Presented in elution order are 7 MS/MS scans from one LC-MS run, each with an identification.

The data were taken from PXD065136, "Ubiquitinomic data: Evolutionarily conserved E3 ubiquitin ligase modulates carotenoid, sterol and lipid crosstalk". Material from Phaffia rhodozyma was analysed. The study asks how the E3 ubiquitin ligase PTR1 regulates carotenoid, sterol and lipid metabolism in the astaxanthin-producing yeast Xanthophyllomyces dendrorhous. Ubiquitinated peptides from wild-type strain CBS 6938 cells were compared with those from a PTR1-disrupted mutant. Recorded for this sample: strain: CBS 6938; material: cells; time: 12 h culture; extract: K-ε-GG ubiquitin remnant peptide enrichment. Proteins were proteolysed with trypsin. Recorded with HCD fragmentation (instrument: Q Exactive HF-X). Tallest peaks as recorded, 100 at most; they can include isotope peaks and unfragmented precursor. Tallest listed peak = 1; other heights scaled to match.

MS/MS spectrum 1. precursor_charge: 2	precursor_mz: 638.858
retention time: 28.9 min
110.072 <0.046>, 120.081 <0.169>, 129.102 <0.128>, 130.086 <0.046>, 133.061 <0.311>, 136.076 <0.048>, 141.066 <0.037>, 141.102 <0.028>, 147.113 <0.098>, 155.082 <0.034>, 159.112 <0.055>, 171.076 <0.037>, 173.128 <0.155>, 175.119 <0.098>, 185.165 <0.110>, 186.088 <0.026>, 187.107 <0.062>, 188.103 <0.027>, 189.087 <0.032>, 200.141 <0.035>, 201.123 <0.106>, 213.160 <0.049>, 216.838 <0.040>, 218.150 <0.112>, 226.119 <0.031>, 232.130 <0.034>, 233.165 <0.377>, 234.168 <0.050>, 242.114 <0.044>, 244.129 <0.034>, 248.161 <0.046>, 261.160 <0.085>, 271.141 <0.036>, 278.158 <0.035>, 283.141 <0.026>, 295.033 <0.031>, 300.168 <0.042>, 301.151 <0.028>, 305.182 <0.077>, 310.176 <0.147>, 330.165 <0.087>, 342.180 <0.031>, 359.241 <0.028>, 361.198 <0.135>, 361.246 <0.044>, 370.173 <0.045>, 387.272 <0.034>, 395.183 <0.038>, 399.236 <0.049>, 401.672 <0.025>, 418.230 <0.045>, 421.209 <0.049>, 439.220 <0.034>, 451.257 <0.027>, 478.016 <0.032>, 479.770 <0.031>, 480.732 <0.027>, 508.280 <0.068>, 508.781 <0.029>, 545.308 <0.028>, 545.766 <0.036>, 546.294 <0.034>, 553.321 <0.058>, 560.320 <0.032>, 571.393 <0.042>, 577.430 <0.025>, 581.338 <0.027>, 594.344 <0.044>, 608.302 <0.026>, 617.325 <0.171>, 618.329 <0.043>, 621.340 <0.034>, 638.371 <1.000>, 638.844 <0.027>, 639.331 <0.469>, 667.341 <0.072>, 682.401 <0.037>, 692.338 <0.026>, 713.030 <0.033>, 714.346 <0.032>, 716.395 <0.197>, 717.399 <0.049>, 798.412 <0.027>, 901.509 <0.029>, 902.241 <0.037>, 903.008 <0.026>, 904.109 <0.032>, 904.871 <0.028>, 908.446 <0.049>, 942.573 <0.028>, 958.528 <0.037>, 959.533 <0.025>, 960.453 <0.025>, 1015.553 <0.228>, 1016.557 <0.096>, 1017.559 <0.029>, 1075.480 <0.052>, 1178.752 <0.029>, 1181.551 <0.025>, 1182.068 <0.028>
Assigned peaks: {"120.081": "F immonium", "129.102": "y1-H2O", "130.086": "y1-NH3", "147.113": "y1", "200.141": "y2-H2O", "201.123": "y2-NH3", "218.150": "y2", "233.165": "a2", "234.168": "a2 M+1", "261.160": "b2", "271.141": "internal-AQA", "300.168": "b3-H2O", "330.165": "y3-NH3", "399.236": "internal-GK(gg)V", "418.230": "y4", "479.770": "y8²⁺", "508.280": "y9²⁺", "508.781": "y9²⁺ M+1", "546.294": "y5", "560.320": "b4", "617.325": "y6", "618.329": "y6 M+1", "716.395": "y7", "717.399": "y7 M+1", "958.528": "y8", "959.533": "y8 M+1", "1015.553": "y9", "1016.557": "y9 M+1", "1017.559": "y9 M+2"}
Proposed sequence: FIGK(gg)VAQAEAK picked at isotope +1, almost certain
Theoretical neutral mass: 1274.6983 Da | Order taken from the database: F1-I2, A8-E9

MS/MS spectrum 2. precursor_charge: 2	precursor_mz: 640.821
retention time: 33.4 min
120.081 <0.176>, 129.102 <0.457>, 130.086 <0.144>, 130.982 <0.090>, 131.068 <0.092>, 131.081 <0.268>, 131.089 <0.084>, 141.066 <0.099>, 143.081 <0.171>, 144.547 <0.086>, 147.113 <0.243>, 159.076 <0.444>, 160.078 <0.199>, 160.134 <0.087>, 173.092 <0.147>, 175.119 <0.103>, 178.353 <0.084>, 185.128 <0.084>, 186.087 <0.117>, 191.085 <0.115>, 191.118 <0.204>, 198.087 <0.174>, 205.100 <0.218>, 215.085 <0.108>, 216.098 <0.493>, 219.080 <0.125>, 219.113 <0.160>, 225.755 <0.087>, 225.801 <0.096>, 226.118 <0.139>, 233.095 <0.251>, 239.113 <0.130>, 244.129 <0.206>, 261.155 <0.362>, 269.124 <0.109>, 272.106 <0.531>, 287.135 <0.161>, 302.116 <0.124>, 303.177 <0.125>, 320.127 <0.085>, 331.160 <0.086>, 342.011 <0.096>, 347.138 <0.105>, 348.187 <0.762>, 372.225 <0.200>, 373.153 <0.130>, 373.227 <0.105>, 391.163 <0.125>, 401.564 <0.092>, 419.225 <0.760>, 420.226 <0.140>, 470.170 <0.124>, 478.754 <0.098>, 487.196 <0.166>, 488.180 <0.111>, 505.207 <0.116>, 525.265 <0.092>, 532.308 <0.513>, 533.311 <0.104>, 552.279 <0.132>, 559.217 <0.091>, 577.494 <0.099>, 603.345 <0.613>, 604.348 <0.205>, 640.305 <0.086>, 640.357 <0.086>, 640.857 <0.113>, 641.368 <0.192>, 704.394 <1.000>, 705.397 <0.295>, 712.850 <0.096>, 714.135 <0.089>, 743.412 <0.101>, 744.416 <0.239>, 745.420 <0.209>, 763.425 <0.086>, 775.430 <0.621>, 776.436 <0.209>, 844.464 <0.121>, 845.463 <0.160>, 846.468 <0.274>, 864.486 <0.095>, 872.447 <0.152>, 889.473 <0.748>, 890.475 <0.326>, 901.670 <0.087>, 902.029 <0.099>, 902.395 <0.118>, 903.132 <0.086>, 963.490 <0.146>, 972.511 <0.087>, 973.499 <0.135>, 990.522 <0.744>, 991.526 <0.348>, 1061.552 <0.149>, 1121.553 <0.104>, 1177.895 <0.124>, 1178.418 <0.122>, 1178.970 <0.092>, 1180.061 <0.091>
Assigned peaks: {"129.102": "y1-H2O", "130.086": "y1-NH3", "131.081": "a2", "141.066": "b2-H2O", "147.113": "y1", "159.076": "b2", "173.092": "internal-AT", "185.128": "internal-AL", "186.087": "internal-NA", "191.085": "internal-SM-CO", "198.087": "internal-TN-H2O", "205.100": "internal-MT-CO", "215.085": "internal-MT-H2O", "216.098": "internal-TN", "219.080": "internal-SM", "233.095": "internal-MT", "244.129": "y2-NH3", "261.155": "y2", "269.124": "internal-TNA-H2O", "272.106": "b3-H2O", "287.135": "internal-TNA", "302.116": "internal-SMT-H2O", "320.127": "internal-SMT", "331.160": "y3-NH3", "347.138": "internal-MTN", "348.187": "y3", "373.153": "b4-H2O", "391.163": "b4", "419.225": "y4", "420.226": "y4 M+1", "487.196": "b5-H2O", "488.180": "b5-NH3", "505.207": "b5", "532.308": "y5", "533.311": "y5 M+1", "552.279": "y11-H2O²⁺", "559.217": "b6-NH3", "603.345": "y6", "604.348": "y6 M+1", "704.394": "y7", "705.397": "y7 M+1", "775.430": "y8", "776.436": "y8 M+1", "872.447": "y9-NH3", "889.473": "y9", "890.475": "y9 M+1", "972.511": "y10-H2O", "973.499": "y10-NH3", "990.522": "y10", "991.526": "y10 M+1", "1121.553": "y11"}
Proposed sequence: ASMTNATALASNK picked at isotope +1, almost certain
Theoretical neutral mass: 1278.6238 Da | Order taken from the database: A1-S2

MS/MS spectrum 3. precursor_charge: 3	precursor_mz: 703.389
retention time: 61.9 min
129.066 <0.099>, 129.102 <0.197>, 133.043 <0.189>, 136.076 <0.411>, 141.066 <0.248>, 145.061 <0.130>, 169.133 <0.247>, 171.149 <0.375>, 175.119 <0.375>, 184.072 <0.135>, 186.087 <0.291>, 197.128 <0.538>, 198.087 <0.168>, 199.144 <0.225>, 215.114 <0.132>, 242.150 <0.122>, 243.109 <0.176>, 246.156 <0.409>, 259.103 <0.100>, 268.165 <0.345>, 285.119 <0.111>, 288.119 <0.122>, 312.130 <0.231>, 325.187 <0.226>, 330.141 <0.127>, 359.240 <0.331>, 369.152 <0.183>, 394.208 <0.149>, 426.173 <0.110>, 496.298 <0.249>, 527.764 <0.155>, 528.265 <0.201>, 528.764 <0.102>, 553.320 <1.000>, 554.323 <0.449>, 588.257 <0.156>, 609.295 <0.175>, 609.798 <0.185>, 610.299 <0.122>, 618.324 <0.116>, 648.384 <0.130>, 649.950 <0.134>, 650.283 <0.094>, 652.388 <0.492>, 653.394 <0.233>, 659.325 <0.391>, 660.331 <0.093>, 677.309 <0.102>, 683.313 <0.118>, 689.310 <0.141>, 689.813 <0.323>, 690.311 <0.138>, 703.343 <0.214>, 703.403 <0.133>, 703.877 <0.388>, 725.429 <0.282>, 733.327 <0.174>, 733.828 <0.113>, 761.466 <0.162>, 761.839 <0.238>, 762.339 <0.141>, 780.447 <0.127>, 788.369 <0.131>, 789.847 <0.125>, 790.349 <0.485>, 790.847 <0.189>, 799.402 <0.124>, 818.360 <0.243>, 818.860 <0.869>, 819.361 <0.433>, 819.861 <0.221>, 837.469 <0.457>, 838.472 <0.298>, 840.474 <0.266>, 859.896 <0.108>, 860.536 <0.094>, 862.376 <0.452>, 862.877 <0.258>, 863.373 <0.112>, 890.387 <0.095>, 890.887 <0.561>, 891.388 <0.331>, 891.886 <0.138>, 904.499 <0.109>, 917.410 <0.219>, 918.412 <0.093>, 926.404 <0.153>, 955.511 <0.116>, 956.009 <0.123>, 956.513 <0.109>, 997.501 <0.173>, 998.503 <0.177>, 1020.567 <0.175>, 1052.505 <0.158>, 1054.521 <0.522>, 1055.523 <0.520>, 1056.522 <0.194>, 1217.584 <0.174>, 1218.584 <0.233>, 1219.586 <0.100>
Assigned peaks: {"171.149": "a2", "175.119": "y1", "199.144": "b2", "652.388": "b11-NH3²⁺", "659.325": "y5", "660.331": "y5 M+1", "788.369": "y6", "799.402": "y12²⁺", "917.410": "y7", "918.412": "y7 M+1", "955.511": "y15²⁺", "956.009": "y15²⁺ M+1", "956.513": "y15²⁺ M+2"}
Proposed sequence: VVLAKPIEVK(gg)EEPSNWR, highly likely
Theoretical neutral mass: 2107.1426 Da | Termini: one end was not made by the enzyme | Order taken from the database: L3-K5, P6-K10, P13-W16

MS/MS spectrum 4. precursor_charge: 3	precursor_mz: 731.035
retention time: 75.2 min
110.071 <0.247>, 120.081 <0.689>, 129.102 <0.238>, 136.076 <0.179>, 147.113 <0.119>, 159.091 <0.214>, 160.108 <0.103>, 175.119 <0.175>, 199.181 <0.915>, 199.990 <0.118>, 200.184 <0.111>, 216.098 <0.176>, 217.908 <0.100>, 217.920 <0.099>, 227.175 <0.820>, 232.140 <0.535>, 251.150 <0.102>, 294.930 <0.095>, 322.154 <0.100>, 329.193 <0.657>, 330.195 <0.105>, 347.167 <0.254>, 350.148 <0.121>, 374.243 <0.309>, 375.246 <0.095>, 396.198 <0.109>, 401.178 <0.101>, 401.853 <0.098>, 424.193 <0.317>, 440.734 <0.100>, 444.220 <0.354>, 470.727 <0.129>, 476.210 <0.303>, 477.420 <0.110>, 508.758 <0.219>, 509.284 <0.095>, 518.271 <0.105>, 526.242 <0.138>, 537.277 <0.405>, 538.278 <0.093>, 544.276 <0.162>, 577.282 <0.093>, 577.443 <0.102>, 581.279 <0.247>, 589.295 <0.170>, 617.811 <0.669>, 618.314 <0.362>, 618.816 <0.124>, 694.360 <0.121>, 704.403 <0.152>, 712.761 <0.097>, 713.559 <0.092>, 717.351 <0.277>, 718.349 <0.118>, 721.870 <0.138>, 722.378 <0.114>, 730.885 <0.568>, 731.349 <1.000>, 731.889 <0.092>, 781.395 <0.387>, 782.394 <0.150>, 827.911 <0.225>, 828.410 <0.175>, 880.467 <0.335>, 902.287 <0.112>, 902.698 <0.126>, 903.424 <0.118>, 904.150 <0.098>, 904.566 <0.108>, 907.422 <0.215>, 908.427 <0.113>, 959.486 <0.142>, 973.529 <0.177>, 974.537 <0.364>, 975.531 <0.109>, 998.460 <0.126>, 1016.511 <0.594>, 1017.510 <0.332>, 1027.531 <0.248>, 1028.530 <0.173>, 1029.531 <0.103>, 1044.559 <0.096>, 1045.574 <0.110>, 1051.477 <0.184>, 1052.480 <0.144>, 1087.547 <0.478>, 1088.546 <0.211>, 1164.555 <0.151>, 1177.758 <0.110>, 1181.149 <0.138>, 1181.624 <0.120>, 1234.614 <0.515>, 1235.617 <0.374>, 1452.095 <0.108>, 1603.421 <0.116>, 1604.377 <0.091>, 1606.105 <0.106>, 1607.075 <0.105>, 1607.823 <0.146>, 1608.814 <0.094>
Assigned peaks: {"110.071": "H immonium", "120.081": "F immonium", "175.119": "y1", "216.098": "b2", "329.193": "y3", "330.195": "y3 M+1", "396.198": "a4", "424.193": "b4", "440.734": "y8²⁺", "444.220": "y4", "509.284": "a5", "526.242": "b10²⁺", "537.277": "b5", "538.278": "b5 M+1", "581.279": "y5", "694.360": "y6", "781.395": "y7", "782.394": "y7 M+1", "827.911": "y15²⁺", "828.410": "y15²⁺ M+1", "880.467": "y8", "1027.531": "y9", "1028.530": "y9 M+1", "1029.531": "y9 M+2", "1051.477": "b10", "1052.480": "b10 M+1", "1164.555": "b11"}
Proposed sequence: TNAHLPSDSQLFVSLHN(deam)GPR, almost certain
Theoretical neutral mass: 2190.0818 Da | Order taken from the database: T1-N2, A3-H4, P6-Q10, G18-P19

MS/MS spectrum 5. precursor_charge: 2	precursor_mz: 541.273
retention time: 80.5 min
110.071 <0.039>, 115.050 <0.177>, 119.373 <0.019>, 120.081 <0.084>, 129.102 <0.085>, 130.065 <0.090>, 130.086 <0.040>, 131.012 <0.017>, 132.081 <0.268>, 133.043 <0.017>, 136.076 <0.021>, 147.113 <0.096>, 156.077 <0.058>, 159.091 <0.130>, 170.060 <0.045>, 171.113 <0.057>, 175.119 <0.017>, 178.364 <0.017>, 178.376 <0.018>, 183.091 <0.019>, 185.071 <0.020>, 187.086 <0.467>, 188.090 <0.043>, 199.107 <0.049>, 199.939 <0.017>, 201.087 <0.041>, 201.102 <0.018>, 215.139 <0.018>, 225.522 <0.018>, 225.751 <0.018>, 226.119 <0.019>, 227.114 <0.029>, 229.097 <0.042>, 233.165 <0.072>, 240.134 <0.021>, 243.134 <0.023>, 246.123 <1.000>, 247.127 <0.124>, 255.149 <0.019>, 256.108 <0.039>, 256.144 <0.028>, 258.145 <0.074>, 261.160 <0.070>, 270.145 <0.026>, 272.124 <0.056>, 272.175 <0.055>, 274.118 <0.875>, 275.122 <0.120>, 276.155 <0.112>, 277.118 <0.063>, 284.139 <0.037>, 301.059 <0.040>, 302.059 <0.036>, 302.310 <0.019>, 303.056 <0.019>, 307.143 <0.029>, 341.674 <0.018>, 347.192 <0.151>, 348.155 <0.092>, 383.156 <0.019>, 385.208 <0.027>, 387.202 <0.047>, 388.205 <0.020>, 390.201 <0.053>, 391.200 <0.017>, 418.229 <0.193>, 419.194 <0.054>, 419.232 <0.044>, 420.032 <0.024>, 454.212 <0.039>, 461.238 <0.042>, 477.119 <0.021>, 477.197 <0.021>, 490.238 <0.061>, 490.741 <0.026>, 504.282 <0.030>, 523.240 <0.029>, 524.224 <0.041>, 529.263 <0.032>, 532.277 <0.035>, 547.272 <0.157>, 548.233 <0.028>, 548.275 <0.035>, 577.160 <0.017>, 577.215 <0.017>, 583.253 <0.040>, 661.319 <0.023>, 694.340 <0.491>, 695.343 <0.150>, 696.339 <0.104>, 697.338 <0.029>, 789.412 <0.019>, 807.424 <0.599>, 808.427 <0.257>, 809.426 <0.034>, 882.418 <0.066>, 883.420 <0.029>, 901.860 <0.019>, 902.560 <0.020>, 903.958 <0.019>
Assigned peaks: {"120.081": "F immonium", "129.102": "y1-H2O", "130.086": "y1-NH3", "147.113": "y1", "159.091": "W immonium", "201.087": "internal-EA", "233.165": "internal-LF-CO", "246.123": "a2", "247.127": "a2 M+1", "256.108": "b2-H2O", "258.145": "y2-H2O", "261.160": "internal-LF", "272.124": "internal-EAA", "274.118": "b2", "275.122": "b2 M+1", "276.155": "y2", "277.118": "internal-FE", "347.192": "y3", "348.155": "internal-FEA", "387.202": "b3", "388.205": "b3 M+1", "390.201": "internal-LFE", "418.229": "y4", "419.194": "internal-FEAA", "419.232": "y4 M+1", "461.238": "internal-LFEA", "529.263": "y5-H2O", "547.272": "y5", "548.275": "y5 M+1", "694.340": "y6", "695.343": "y6 M+1", "789.412": "y7-H2O", "807.424": "y7", "808.427": "y7 M+1", "809.426": "y7 M+2"}
Proposed sequence: SWLFEAAEK picked at isotope +1, almost certain
Theoretical neutral mass: 1079.5288 Da | Order taken from the database: S1-W2

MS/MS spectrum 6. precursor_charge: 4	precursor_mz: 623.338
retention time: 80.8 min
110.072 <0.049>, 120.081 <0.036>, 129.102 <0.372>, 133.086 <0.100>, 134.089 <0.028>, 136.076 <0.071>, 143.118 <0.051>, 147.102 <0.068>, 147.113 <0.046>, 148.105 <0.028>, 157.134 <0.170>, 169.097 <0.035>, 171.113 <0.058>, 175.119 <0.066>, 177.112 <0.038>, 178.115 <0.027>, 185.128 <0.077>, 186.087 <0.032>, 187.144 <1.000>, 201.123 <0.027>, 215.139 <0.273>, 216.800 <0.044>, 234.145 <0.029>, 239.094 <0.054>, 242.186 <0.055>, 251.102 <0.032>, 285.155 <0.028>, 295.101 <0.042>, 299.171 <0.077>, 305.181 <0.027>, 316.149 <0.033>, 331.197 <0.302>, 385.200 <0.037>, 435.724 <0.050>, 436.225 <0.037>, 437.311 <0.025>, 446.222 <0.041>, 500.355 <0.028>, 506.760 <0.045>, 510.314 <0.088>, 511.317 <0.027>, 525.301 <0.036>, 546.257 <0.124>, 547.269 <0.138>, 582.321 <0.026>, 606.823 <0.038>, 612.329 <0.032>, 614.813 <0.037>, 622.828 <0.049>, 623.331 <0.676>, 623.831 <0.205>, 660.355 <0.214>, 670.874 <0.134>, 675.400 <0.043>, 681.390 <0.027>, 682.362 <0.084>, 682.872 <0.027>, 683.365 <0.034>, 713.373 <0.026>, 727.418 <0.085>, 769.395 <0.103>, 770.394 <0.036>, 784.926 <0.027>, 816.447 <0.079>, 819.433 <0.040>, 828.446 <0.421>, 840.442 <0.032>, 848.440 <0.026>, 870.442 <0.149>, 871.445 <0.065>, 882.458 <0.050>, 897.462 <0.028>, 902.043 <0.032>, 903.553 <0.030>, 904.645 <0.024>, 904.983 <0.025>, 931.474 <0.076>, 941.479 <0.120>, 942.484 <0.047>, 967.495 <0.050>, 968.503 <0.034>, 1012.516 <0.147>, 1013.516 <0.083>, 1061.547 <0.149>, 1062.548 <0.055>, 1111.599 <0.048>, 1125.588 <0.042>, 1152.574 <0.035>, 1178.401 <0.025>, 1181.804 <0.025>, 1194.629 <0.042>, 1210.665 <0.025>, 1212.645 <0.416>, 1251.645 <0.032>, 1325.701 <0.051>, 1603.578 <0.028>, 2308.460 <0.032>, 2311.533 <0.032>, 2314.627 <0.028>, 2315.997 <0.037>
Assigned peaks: {"110.072": "H immonium", "120.081": "F immonium", "143.118": "a2", "171.113": "b2", "175.119": "y1", "299.171": "b3", "385.200": "y7²⁺", "435.724": "y8²⁺", "436.225": "y8²⁺ M+1", "506.760": "y10²⁺", "510.314": "y4", "511.317": "y4 M+1", "682.362": "y6", "682.872": "b13²⁺", "683.365": "y6 M+1", "713.373": "y14²⁺", "769.395": "y7", "770.394": "y7 M+1", "870.442": "y8", "871.445": "y8 M+1", "941.479": "y9", "942.484": "y9 M+1", "1012.516": "y10", "1013.516": "y10 M+1"}
Proposed sequence: IGQVLFHPTASNVLAATSGDHVVR picked at isotope +1, almost certain
Theoretical neutral mass: 2488.3187 Da | Order taken from the database: I1-G2, V4-A10, S11-V13, G19-D20, H21-V23

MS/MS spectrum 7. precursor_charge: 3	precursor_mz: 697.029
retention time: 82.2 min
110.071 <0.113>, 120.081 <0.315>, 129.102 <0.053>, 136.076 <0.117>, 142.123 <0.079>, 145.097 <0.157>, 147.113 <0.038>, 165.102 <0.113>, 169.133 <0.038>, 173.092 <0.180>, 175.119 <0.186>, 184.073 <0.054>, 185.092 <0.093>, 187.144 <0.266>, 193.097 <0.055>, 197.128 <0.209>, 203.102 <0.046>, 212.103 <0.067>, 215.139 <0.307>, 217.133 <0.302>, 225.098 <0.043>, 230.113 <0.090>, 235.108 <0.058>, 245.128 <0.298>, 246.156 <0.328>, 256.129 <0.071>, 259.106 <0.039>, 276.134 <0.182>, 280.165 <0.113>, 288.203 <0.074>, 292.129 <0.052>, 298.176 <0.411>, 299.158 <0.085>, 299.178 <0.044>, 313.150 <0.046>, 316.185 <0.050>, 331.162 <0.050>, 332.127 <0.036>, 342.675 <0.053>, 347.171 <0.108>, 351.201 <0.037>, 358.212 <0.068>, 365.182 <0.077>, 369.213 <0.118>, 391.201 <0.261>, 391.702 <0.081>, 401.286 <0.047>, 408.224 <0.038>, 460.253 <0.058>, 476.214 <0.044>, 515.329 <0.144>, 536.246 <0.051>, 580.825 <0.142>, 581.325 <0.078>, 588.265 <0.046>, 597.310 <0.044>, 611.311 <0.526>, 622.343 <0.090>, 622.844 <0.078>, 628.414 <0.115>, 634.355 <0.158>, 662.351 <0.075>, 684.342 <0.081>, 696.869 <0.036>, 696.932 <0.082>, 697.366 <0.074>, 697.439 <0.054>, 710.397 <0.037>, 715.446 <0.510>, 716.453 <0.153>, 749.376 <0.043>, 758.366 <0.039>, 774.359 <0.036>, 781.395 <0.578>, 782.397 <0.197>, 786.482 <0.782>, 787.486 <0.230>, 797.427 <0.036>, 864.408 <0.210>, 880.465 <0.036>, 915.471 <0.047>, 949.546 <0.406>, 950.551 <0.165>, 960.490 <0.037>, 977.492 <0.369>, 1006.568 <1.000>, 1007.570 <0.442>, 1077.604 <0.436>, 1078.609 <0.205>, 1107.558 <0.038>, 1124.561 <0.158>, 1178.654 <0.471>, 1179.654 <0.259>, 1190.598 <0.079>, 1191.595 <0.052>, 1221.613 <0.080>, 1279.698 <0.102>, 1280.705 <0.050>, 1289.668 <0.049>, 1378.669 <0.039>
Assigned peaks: {"110.071": "H immonium", "120.081": "F immonium", "136.076": "Y immonium", "175.119": "y1", "246.156": "y2", "259.106": "b2-NH3", "276.134": "b2", "280.165": "internal-TVP-H2O", "298.176": "internal-TVP", "299.158": "y5²⁺", "299.178": "internal-TVP M+1", "342.675": "y6²⁺", "347.171": "b3", "391.201": "y7²⁺", "391.702": "y7²⁺ M+1", "460.253": "b4", "536.246": "internal-PSHVD", "597.310": "y5", "684.342": "y6", "710.397": "b6", "758.366": "y13²⁺", "781.395": "y7", "782.397": "y7 M+1", "797.427": "b7", "880.465": "y8", "960.490": "b8", "1107.558": "b9", "1190.598": "b10-H2O", "1191.595": "b10-H2O M+1", "1289.668": "b11-H2O", "1378.669": "y12"}
Proposed sequence: FQALLHSYFTVPSHVDAR picked at isotope +1, almost certain
Theoretical neutral mass: 2087.0589 Da | Order taken from the database: F1-Q2, H14-D16